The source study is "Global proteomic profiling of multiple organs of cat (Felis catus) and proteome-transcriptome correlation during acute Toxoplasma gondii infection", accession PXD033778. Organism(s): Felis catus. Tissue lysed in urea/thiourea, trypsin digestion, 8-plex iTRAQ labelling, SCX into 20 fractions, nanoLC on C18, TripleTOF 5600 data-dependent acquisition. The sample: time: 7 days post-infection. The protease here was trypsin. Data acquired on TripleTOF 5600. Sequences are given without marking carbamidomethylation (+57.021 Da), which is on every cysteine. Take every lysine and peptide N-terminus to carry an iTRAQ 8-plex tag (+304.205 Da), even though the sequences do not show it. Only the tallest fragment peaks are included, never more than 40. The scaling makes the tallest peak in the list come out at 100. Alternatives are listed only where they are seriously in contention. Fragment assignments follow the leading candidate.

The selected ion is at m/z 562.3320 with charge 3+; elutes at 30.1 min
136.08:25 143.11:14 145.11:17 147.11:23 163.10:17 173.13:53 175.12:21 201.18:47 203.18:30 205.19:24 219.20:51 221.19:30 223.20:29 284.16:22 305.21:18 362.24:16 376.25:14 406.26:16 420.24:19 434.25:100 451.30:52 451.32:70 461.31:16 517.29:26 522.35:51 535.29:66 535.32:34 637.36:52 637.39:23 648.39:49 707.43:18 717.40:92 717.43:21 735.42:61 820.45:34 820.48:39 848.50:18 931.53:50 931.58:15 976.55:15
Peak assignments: {"434.25": "b(1)", "717.40": "b(4)-H2O", "451.32": "y(1)", "535.29": "b(2)", "735.42": "b(4)", "522.35": "y(2)", "931.53": "b(6)-H2O", "648.39": "b(3)", "517.29": "b(2)-H2O", "305.21": "whole tag", "848.50": "b(5)", "406.26": "a(1)"}
Assignment: ETLSLTVDAK
Confidence: 99%
Other possibilities: none in contention
Modified residues: only the fixed ones
Calculated mass: 1683.9868 Da
Precursor error: -7.5 ppm
Share of listed intensity explained: 44%
Bond coverage: 7 of 9
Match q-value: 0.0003
Species: Felis catus
Observed mass: 1683.974 Da